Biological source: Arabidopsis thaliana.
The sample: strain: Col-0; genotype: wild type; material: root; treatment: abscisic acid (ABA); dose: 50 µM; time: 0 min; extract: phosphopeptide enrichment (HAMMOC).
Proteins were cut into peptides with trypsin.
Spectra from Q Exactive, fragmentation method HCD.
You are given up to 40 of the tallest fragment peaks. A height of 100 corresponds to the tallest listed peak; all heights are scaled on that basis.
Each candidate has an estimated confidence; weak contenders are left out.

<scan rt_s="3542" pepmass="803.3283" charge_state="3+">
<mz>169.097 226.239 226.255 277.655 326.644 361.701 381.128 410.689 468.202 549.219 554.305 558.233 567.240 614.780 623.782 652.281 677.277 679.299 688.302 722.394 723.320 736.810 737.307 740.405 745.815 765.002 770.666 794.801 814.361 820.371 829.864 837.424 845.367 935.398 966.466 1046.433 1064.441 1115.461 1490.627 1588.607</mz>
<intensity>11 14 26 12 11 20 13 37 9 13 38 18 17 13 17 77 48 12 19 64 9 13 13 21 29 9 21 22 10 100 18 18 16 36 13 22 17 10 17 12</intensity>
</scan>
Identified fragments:
mz,ion
652.281,y5
326.644,y5^2+
723.320,y6
820.371,y7
410.689,y7^2+
935.398,y8
468.202,y8^2+
1064.441,y9
381.128,b3
549.219,b5
677.277,b6
1588.607,b15
794.801,b15^2+
554.305,y5-98
277.655,y5-98^2+
722.394,y7-98
361.701,y7-98^2+
837.424,y8-98
966.466,y9-98
845.367,b8-98
1046.433,b11-98
567.240,b12-98^2+
623.782,b13-98^2+
688.302,b14-98^2+
1490.627,b15-98
745.815,b15-98^2+
829.864,b17-98^2+
770.666,precursor-98^3+
169.097,internal PA
Leading candidate: GRS(+79.97)PAQS(+79.97)VSGGSLEDPAPVNS(+79.97)R
Estimated confidence: moderate, 65%
Next best: GRS(+79.97)PAQSVS(+79.97)GGSLEDPAPVNS(+79.97)R (very weak, 25%); GRS(+79.97)PAQSVSGGS(+79.97)LEDPAPVNS(+79.97)R (very weak, 5%)